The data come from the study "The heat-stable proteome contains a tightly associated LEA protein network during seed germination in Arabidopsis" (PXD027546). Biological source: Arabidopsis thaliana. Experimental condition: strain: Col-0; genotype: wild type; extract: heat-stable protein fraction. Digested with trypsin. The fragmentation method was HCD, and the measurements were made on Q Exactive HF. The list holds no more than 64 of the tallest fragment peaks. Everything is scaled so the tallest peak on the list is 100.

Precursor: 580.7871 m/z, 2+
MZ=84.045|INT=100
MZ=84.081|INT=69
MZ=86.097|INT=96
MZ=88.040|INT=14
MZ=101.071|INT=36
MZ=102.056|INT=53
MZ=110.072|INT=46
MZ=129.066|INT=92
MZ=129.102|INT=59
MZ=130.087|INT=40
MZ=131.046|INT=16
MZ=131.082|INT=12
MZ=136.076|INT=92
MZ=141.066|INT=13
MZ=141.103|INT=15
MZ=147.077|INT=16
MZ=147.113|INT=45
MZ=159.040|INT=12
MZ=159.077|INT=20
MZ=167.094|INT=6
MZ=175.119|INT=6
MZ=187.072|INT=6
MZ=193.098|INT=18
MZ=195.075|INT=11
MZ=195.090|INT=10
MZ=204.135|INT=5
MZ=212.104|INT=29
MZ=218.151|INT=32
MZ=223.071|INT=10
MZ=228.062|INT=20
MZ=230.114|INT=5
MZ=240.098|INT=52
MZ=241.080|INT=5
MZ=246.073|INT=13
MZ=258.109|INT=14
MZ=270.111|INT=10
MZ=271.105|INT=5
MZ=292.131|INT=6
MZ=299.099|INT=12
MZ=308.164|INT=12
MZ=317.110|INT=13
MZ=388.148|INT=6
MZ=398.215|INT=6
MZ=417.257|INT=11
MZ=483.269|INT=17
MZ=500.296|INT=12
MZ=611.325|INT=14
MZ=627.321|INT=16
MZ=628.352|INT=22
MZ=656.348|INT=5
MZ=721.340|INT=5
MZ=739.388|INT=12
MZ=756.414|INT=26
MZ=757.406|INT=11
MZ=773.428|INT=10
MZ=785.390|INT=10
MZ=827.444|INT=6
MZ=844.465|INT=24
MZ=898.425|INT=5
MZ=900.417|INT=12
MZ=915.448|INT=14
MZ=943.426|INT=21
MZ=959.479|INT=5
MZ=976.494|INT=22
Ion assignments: 147.113 (y1), 218.151 (y2), 773.428 (y7), 844.465 (y8), 159.040 (b1), 246.073 (b2), 317.110 (b3), 388.148 (b4), 943.426 (b9), 129.102 (y1-H2O), 130.087 (y1-NH3), 656.348 (y6-H2O), 827.444 (y8-NH3), 228.062 (b2-H2O), 299.099 (b3-H2O), 131.046 (a1), 212.104 (int. SAA-H2O), 230.114 (int. SAA), 84.045 (imm. E-H2O), 84.081 (imm. K-NH3), 88.040 (imm. D), 102.056 (imm. E)
Possible sequences:
* (+43.01)-DSAAVRGNEAK (confidence 0.85)
Modifications: carbamylation on the N-terminus | Formula: C45H77N17O19 | Calculated monoisotopic mass: 1159.5582 Da | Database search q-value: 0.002